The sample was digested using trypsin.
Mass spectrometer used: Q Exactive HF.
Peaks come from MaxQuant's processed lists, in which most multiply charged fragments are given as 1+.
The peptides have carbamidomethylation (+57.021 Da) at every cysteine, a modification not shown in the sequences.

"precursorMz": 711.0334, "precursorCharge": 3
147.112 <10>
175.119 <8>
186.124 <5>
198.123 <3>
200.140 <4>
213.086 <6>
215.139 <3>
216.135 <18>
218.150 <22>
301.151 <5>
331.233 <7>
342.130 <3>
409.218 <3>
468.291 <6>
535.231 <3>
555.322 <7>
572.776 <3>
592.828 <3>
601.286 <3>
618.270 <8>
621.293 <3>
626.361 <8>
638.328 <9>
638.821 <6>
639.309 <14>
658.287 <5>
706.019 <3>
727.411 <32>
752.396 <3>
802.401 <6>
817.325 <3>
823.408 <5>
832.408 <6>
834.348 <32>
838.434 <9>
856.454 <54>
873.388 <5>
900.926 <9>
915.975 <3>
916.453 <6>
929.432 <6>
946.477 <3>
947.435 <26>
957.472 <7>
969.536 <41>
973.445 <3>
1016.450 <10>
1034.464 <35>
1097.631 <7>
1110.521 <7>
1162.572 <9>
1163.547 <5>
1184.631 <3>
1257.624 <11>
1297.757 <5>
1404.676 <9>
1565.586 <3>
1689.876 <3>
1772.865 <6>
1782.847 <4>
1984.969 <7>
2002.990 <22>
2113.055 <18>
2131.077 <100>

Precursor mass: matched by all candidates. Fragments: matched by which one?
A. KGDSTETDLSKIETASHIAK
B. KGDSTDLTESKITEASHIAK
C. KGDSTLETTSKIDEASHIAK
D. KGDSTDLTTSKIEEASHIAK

(A)

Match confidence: 99%
Fragment assignments: y1 at 147.112, b2 at 186.124, SK-H2O internal at 198.123, y2-H2O at 200.140, SK internal at 216.135, y2 at 218.150, b3 at 301.151, y3 at 331.233, ASHI internal at 409.218, y4 at 468.291, y5 at 555.322, b11-H2O++ at 572.776, y11++ at 592.828, b6 at 618.270, y6 at 626.361, b12++ at 638.328, y7 at 727.411, b8-NH3 at 817.325, b16-H2O++ at 823.408, b16++ at 832.408, b8 at 834.348, y8-H2O at 838.434, y8 at 856.454, b17++ at 900.926, y17++ at 915.975, b9-H2O at 929.432, b9 at 947.435, b18++ at 957.472, y9 at 969.536, b10-H2O at 1016.450, b10 at 1034.464, y10 at 1097.631, b11 at 1162.572, b12-H2O at 1257.624, y12 at 1297.757, b13 at 1404.676, b17-H2O at 1782.847, b19 at 1984.969, y19 at 2002.990, precursor at 2131.077